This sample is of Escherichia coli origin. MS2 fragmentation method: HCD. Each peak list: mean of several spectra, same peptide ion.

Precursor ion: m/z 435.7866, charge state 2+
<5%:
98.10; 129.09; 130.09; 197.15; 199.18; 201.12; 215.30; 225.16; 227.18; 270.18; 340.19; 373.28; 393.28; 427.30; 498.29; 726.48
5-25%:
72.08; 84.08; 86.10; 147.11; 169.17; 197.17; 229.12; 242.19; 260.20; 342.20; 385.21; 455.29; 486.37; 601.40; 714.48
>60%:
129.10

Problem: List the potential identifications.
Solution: [Carbamidomethyl]-VIDLLIK, confident, 99%

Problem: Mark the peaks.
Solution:
ion	m/z
immonium V	72.08
immonium K-NH3	84.08
immonium L/I	86.10
a1	129.10
y1-NH3	130.09
y1	147.11
internal-LL-CO	199.18
internal-ID-CO	201.12
internal-LL	227.18
internal-ID	229.12
a2	242.19
y2	260.20
b2	270.18
internal-IDL	342.20
y3	373.28
b3	385.21
internal-IDLL	455.29
y4	486.37
b4	498.29
y5	601.40
y6	714.48

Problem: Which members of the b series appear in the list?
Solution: b2, b3 and b4.

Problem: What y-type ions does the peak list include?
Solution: y1, y2, y3, y4, y5 and y6.

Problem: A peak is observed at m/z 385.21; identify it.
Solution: Assignment for m/z 385.21: b3, i.e. the first 3 residues (VID), charge 1+.

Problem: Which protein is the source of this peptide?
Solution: N-acetylneuraminate lyase (nanA, P0A6L4), residues 242 to 248.